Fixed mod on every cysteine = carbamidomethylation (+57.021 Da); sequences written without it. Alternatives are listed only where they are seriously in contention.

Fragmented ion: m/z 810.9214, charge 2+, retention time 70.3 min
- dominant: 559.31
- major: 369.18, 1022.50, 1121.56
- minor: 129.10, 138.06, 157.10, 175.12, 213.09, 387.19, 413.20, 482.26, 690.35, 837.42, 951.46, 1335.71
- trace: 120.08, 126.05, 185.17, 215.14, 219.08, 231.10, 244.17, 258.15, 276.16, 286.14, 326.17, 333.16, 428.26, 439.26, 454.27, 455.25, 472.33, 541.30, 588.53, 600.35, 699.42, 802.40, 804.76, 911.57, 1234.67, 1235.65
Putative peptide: GVETIVANFMPSVEK
Certainty: very strong, 99%
Close rivals: none found
Modified residues: none; Theoretical neutral mass: 1619.8229 Da; Precursor error: +3.3 ppm; Intensity explained: 84%; Taxon: Brucella abortus; Observed mass: 1619.828 Da; Order not fixed by the main ion series: G1-V2, P11-V13, E14-K15
Peak assignments: 120.08 -> immonium F | 129.10 -> a2 | 157.10 -> b2 | 213.09 -> int. ET-H2O | 215.14 -> int. TI | 231.10 -> int. ET | 258.15 -> a3 | 276.16 -> y2 | 286.14 -> b3 | 333.16 -> int. ANF | 369.18 -> b4-H2O | 387.19 -> b4 | 413.20 -> int. PSVE | 482.26 -> b5-H2O | 541.30 -> y5-H2O | 559.31 -> y5 | 690.35 -> y6 | 802.40 -> p-NH3++ | 837.42 -> y7 | 951.46 -> y8 | 1022.50 -> y9 | 1121.56 -> y10 | 1234.67 -> y11 | 1335.71 -> y12

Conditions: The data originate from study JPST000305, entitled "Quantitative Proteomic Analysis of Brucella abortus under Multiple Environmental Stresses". Sample organism: Brucella abortus. Conditions of this sample: strain: 104-M; material: cells. Protein digestion was performed with trypsin. Spectra were acquired on Q Exactive.